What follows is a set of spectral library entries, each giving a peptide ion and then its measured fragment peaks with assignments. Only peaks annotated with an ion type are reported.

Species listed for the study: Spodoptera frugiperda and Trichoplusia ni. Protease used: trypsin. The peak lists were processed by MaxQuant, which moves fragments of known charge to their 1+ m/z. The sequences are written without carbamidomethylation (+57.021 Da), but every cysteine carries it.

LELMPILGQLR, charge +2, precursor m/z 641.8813
175.1185/3 y1
215.1389/11 a2
243.1342/43 b2
356.2186/20 b3
398.7540/4 y7++
586.3702/13 y5
796.5046/100 y7
927.5492/15 y8
1040.6311/10 y9
P(correct): 99%

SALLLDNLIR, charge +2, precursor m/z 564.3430
131.0819/10 a2
159.0768/13 b2
175.1192/8 y1
199.1808/14 LL-CO internal
227.1753/10 LL internal
254.1495/2 b3-H2O
272.1608/38 b3
288.2057/2 y2
343.1617/3 LDN internal
357.2489/2 a4
367.2337/1 b4-H2O
385.2439/6 b4
401.2879/1 y3
456.2459/1 LLDN internal
515.3309/22 y4
630.3572/46 y5
743.4417/100 y6
839.4998/2 y7-NH3
856.5261/73 y7
969.6106/24 y8
P(correct): 99%

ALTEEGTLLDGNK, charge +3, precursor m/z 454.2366
129.1025/32 y1-H2O
130.0863/4 y1-NH3
147.1126/14 y1
157.1336/66 a2
159.0765/3 GT internal
173.0544/3 DG internal
185.1284/26 b2
187.1438/4 LT-CO internal
197.1274/4 LT-H2O internal
201.1234/12 LD-CO internal
203.1028/33 TE-CO internal
213.0868/12 TE-H2O internal
215.1393/5 LT internal
229.1184/5 LD internal
231.0977/30 TE internal
244.1292/6 y2-NH3
261.1558/6 y2
268.1669/4 b3-H2O
273.6477/12 y5++
286.1740/5 b3
301.1487/3 y3-NH3
318.1780/50 y3
342.1306/6 TEE-H2O internal
360.1414/11 TEE internal
397.2076/6 b4-H2O
433.2042/100 y4
529.2671/4 y5-NH3
546.2891/96 y5
659.3729/23 y6
684.3221/26 b7-H2O
817.4482/14 y8
928.4755/22 y9-H2O
946.4769/12 y9
P(correct): 99%

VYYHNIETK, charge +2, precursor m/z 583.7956
129.1026/11 y1-H2O
130.0871/8 y1-NH3
136.0757/48 imm. Y
147.1139/21 y1
235.1440/58 a2
248.1606/42 y2
263.1403/30 b2
301.1310/11 YH internal
371.2009/7 y6++
415.1747/8 YHN internal
534.2674/24 y8++
604.3313/33 y5
741.3909/60 y6
904.4505/100 y7
1067.5142/19 y8
P(correct): 99%